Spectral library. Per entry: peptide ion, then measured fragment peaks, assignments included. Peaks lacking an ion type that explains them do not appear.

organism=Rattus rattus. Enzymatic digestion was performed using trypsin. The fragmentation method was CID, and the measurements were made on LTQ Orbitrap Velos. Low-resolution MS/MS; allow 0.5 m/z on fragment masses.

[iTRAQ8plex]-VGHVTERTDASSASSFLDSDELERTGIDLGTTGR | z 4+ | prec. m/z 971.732
404.36  17% = b1
461.38  8% = b2
598.44  10% = b3
604.38  100% = y6
605.43  29% = y6 isotope
650.58  29% = b9^2
695.19  10% = y13^2
697.51  8% = b4
759.70  38% = y14^2
860.74  60% = y16^2
889.61  12% = y9
917.83  7% = y17^2
927.70  9% = b6
990.80  14% = y10
991.70  7% = y10 isotope
1048.40  7% = y19^2
1083.30  40% = b18^2
1094.47  41% = b28^3
1142.15  14% = y32^3
1161.09  33% = y33^3
1161.88  39% = y22-H2O^2
1184.00  13% = b20^2
1257.78  8% = y24^2 or y12-H2O
1293.40  30% = y25^2
1761.99  8% = a15
Confidence in the match: 0.99

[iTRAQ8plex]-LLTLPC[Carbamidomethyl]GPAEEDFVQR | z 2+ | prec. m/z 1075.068
390.39  5% = a1
418.40  22% = b1
419.38  4% = b1 isotope
503.41  2% = a2
531.41  14% = b2
532.43  3% = b2 isotope
549.36  16% = y4
550.33  4% = y4 isotope
614.45  25% = b3-H2O
615.49  7% = b3-H2O isotope
632.51  12% = b3
633.52  3% = b3 isotope
664.52  4% = y5
717.69  4% = a4
727.62  18% = b4-H2O
728.60  7% = b4-H2O isotope
745.64  18% = b4
746.61  6% = b4 isotope
793.52  4% = y6
794.48  2% = y6 isotope
1090.54  5% = y9
1091.70  3% = y9 isotope
1147.65  8% = y10
1148.64  6% = y10 isotope
1307.68  4% = y11
1308.67  3% = y11 isotope
1356.82  2% = b10
1357.72  2% = b10 isotope
1386.65  2% = y12-H2O
1387.67  4% = y12-NH3
1388.73  3% = y12-NH3 isotope
1404.64  100% = y12
1405.62  97% = y12 isotope
1485.80  2% = b11
1486.87  2% = b11 isotope
1517.74  13% = y13
1518.74  14% = y13 isotope
1600.83  10% = b12
1618.76  18% = y14
1619.74  22% = y14 isotope
1731.88  22% = y15
1732.88  23% = y15 isotope
Confidence in the match: 0.99

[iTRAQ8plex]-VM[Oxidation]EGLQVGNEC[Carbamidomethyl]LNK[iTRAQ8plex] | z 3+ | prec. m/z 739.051
376.42  10% = a1
404.33  25% = b1
451.37  79% = y1
452.36  12% = y1 isotope
539.39  36% = b7^2
565.39  98% = y2
566.36  20% = y2 isotope
570.04  15% = y7^2
619.59  21% = y8^2
678.48  53% = y3
680.44  11% = b3
683.64  12% = y9^2
689.58  100% = b10^2
769.63  49% = b11^2
826.17  39% = b12^2
838.55  48% = y4
839.55  15% = y4 isotope
850.54  30% = b5
851.56  13% = b5 isotope
967.59  11% = y5
978.59  70% = b6
979.60  28% = b6 isotope
1077.61  63% = b7
1078.63  27% = b7 isotope
1121.56  11% = y7-NH3
1134.65  20% = b8
1138.59  21% = y7
1139.59  12% = y7 isotope
Confidence in the match: 0.90

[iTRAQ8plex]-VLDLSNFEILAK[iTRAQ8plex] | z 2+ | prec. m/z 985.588
376.39  10% = a1
404.34  55% = b1
405.32  7% = b1 isotope
451.35  38% = y1
517.34  24% = b2
522.37  30% = y2
632.44  100% = b3
633.43  23% = b3 isotope
635.47  24% = y3
636.55  6% = y3 isotope
717.64  7% = a4
745.50  31% = b4
746.49  11% = b4 isotope
748.60  16% = y4
814.59  8% = b5-H2O
832.55  13% = b5
833.56  6% = b5 isotope
877.65  17% = y5
946.65  32% = b6
947.55  7% = b6 isotope
1024.70  16% = y6
1025.70  8% = y6 isotope
1093.62  19% = b7
1094.67  10% = b7 isotope
1138.69  18% = y7
1139.65  8% = y7 isotope
1222.67  42% = b8
1223.66  20% = b8 isotope
1225.71  39% = y8
1226.67  17% = y8 isotope
1335.72  34% = b9
1336.76  23% = b9 isotope
1338.78  54% = y9
1339.78  34% = y9 isotope
1448.81  34% = b10
1449.82  25% = b10 isotope
1453.74  25% = y10
1454.77  16% = y10 isotope
1519.81  31% = b11
1520.81  27% = b11 isotope
1566.85  52% = y11
1567.86  35% = y11 isotope
Confidence in the match: 0.99